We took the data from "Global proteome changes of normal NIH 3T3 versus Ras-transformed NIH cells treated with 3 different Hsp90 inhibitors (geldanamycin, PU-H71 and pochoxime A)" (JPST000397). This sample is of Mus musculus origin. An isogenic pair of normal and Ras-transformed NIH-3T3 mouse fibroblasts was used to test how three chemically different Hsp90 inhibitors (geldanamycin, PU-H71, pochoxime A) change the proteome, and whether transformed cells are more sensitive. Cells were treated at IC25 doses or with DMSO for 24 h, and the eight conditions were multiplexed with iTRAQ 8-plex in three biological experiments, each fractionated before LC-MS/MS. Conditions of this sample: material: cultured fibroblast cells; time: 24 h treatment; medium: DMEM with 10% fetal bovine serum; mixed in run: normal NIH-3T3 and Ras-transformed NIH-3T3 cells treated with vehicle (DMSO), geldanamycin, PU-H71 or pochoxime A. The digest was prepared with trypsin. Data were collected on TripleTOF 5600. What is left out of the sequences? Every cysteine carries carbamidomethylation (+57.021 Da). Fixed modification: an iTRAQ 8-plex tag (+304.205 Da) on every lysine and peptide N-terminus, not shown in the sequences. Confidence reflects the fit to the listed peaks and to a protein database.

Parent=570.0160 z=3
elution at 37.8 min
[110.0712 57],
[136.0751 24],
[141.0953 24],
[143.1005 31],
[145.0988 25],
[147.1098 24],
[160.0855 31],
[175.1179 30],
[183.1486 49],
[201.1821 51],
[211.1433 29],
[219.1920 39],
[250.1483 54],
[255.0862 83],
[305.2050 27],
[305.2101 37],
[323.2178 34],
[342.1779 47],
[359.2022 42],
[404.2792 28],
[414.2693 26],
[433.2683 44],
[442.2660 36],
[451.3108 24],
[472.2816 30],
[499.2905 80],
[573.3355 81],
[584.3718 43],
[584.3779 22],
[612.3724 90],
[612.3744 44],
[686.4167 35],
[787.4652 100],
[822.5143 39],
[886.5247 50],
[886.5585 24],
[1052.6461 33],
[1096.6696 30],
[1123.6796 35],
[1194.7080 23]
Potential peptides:
  HGLPLVTLTLPSR: 99%
Monoisotopic mass: 1707.0350 Da
Precursor error: -5.2 ppm
Explained intensity: 55%
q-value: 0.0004
Species: Mus musculus
Observed mass: 1707.026 Da
Marked peaks: 110.0712 (imm H) | 175.1179 (y1) | 183.1486 (internal LP-28) | 211.1433 (internal LP) | 250.1483 (b2^2+) | 305.2101 (tag ion) | 342.1779 (y3-17) | 359.2022 (y3) | 414.2693 (a1) | 442.2660 (b1) | 472.2816 (y4) | 499.2905 (b2) | 573.3355 (y5) | 584.3779 (a3) | 612.3744 (b3) | 686.4167 (y6) | 787.4652 (y7) | 822.5143 (b5) | 886.5247 (y8) | 1096.6696 (y10)